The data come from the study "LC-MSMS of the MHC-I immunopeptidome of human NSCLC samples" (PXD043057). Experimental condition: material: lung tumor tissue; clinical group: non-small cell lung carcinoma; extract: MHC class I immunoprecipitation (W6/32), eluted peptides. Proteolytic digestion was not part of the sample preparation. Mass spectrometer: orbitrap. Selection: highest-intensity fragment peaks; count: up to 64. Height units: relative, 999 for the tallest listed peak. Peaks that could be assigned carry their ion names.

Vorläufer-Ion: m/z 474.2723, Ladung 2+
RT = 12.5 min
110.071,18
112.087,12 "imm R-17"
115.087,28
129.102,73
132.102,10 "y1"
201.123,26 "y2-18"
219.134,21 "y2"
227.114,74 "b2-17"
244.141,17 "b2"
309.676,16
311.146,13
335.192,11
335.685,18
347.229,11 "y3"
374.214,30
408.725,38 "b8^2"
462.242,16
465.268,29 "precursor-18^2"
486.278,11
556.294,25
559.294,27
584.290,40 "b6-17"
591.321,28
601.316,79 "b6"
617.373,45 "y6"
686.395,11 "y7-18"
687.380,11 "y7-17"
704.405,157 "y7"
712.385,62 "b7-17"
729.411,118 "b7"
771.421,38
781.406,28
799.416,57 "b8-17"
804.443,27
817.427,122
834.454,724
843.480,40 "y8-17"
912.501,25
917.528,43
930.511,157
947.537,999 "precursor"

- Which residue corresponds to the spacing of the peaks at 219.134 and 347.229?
  The gap comes to 128.095. The residue that fits is lysine (K), residue mass 128.095.

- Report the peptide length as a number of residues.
  Peptide length = 9 residues.

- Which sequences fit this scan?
  SRSGGRKSL
Match probability: 99%
Competing matches: none